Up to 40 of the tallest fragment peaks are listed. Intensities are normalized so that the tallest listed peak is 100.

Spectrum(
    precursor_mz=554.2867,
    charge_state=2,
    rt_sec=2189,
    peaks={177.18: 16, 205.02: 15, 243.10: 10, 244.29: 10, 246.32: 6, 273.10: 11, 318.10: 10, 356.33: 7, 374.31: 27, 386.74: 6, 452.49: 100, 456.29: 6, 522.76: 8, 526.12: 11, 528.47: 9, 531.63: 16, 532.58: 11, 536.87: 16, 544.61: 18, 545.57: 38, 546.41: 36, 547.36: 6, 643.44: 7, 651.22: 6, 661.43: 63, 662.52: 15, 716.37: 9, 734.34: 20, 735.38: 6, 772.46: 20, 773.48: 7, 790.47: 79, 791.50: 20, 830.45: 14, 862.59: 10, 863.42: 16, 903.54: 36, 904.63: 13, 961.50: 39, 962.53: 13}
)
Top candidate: GFLEDGDKVK
How sure: 0.99
Also possible: n/a
Molecular formula: C49H78N12O17; Precursor mass error: -1.8 ppm; Explained intensity: 80%; Cleavages seen: 8 of 9; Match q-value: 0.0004; Source protein: Translation initiation factor IF-3 (infC, Q8AAP1); Protein positions: 112-121; Organism: Bacteroides thetaiotaomicron; Precursor neutral mass: 1106.559 Da; Stretches of unproven order: G6-D7
Peak identities: 177.18 (a2) | 205.02 (b2) | 246.32 (y2) | 318.10 (b3) | 356.33 (y3-H2O) | 374.31 (y3) | 386.74 (y7-H2O++) | 452.49 (y8++) | 526.12 (y9++) | 545.57 (p-H2O++) | 546.41 (y5) | 547.36 (y5 iso1) | 643.44 (y6-H2O) | 661.43 (y6) | 662.52 (y6 iso1) | 716.37 (b7-H2O) | 734.34 (b7) | 735.38 (b7 iso1) | 772.46 (y7-H2O) | 790.47 (y7) | 791.50 (y7 iso1) | 862.59 (b8) | 903.54 (y8) | 904.63 (y8 iso1) | 961.50 (b9) | 962.53 (b9 iso1)

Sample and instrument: Taxon: Bacteroides thetaiotaomicron. Experimental condition: strain: 3731. Digested with trypsin. MS/MS on LTQ Orbitrap Classic, fragmentation by CID. Fragment tolerance: 0.5 m/z.